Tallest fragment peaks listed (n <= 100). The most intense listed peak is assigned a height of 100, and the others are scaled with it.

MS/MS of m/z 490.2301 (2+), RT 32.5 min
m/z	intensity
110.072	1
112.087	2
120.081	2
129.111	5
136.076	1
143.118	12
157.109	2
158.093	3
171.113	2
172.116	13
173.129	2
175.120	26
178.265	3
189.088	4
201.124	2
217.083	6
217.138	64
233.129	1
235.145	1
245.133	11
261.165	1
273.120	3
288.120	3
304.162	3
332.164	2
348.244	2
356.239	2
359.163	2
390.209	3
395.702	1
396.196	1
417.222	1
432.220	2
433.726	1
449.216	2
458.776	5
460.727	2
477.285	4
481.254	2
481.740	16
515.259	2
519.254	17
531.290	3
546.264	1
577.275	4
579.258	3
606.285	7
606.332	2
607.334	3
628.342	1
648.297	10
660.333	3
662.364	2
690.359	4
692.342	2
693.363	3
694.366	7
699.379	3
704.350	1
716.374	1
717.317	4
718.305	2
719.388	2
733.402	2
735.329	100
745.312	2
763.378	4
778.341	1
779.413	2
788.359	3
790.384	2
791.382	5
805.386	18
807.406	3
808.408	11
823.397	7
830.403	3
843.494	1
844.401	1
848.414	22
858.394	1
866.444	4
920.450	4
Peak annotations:
| m/z | ion |
|---|---|
| 175.120 | y1 |
| 579.258 | y5 |
| 692.342 | y6 |
| 763.378 | y7 |
| 217.083 | b2 |
| 288.120 | b3 |
| 157.109 | y1-H2O |
| 158.093 | y1-NH3 |
| 515.259 | y5-CH4SO |
| 628.342 | y6-CH4SO |
| 699.379 | y7-CH4SO |
| 189.088 | a2 |
| 112.087 | imm R-NH3 |
Proposed sequence: SEAIEAM(ox)GR 90%
Mods: oxidation on M7
Chemical formula: C38H66N12O16S
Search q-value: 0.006
Protein match: propionyl-CoA carboxylase (pccA, Q2K830)
Neutral mass: 978.446 Da
Probable co-eluting peptide: RYEGALDR (2+), giving b3 449.216, y5 531.290, b5 577.275, y6 660.333, b6 690.359, b7 805.386, y7 823.397

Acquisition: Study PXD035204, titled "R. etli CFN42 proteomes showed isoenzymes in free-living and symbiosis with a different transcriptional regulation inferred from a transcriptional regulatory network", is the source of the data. Sample source (organism): Rhizobium etli CFN 42. Recorded for this sample: strain: CFN42; material: free-living cells; setting: free-living culture; time: 6 h growth; medium: minimal medium with ammonium chloride and succinate. Protease for the digest: trypsin. Which instrument and fragmentation? LTQ and HCD.